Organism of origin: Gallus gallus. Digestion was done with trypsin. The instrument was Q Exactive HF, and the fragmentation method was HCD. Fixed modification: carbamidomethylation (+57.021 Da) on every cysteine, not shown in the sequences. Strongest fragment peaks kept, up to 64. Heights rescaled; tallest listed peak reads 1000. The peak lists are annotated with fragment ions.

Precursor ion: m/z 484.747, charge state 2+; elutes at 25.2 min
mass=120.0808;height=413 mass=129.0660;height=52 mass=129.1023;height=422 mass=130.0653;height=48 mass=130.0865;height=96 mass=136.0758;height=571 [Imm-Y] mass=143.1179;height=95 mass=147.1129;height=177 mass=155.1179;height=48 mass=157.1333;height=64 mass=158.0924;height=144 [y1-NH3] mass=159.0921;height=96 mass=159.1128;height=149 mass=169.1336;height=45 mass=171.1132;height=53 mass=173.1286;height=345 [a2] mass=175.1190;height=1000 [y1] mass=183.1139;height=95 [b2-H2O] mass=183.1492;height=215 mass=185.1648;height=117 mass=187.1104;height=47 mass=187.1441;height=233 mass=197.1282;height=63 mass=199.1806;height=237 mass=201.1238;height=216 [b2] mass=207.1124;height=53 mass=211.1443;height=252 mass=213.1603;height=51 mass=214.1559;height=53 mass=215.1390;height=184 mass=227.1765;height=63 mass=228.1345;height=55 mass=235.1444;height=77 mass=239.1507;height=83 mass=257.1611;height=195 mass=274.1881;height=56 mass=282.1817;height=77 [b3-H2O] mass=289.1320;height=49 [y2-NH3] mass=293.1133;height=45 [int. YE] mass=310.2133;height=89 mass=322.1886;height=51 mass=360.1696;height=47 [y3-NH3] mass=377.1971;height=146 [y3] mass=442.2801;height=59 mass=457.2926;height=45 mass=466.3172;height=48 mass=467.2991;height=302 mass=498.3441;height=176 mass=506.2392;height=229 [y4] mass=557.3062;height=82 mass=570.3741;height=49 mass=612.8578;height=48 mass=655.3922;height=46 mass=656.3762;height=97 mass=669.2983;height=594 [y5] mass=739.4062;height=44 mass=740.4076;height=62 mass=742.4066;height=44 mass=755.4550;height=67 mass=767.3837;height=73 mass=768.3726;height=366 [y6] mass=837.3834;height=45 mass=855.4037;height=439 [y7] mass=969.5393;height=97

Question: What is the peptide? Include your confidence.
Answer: LSVYEAMR, near certain

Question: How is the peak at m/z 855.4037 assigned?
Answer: The peak at m/z 855.4037 belongs to y7, i.e. the last 7 residues (SVYEAMR), charge 1+.

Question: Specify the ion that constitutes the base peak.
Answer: The ion observed at m/z 175.1190 is y1. It represents the last residue (R), charge 1+.